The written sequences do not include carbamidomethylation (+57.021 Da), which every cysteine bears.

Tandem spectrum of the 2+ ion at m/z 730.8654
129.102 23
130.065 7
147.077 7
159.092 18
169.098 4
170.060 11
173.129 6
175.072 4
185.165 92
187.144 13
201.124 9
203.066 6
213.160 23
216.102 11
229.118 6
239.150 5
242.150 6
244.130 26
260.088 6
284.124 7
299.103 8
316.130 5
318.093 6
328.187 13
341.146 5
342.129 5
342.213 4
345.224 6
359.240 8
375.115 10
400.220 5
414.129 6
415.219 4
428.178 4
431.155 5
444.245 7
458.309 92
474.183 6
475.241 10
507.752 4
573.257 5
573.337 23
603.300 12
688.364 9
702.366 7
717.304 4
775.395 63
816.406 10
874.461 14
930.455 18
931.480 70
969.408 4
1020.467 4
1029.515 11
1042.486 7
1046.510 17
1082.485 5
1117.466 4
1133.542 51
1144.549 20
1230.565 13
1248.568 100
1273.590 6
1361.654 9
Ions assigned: 175.072 -> int DS-CO | 185.165 -> a2+ | 201.124 -> int ID-CO | 203.066 -> int DS | 213.160 -> b2+ | 229.118 -> int ID | 244.130 -> int GVS | 260.088 -> int SDG | 318.093 -> int DSD | 328.187 -> b3+ | 342.213 -> y3-NH3+ | 359.240 -> y3+ | 375.115 -> int DSDG | 415.219 -> b4+ | 458.309 -> y4+ | 573.337 -> y5+ | 688.364 -> y6+ | 775.395 -> y7+ | 874.461 -> y8+ | 931.480 -> y9+ | 1046.510 -> y10+ | 1133.542 -> y11+ | 1230.565 -> y12-H2O+ | 1248.568 -> y12+ | 1361.654 -> y13+
Best hit: VIDSDGVSDDVRAI, confident
Precursor mass error: +0.5 ppm; Matched intensity: 68%; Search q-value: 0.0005; Species: Caenorhabditis elegans; Cleavage: one end was not made by the enzyme; Residues the ladder does not order: R12-I14

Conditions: The sample comes from Caenorhabditis elegans. Experimental condition: strain: syp-4::ha(ie29); gfp::cosa-1(meIs8); genotype: HA-tagged SYP-4, GFP-tagged COSA-1; material: meiotic nuclei from germline; time: young adult (48 hours after L1); medium: peptone-enriched nematode growth medium with E. coli OP50; treatment: bait: anti-HA antibody (SYP-4::HA); extract: anti-HA immunoprecipitation, in-gel digestion. Protein digestion was performed with chymotrypsin.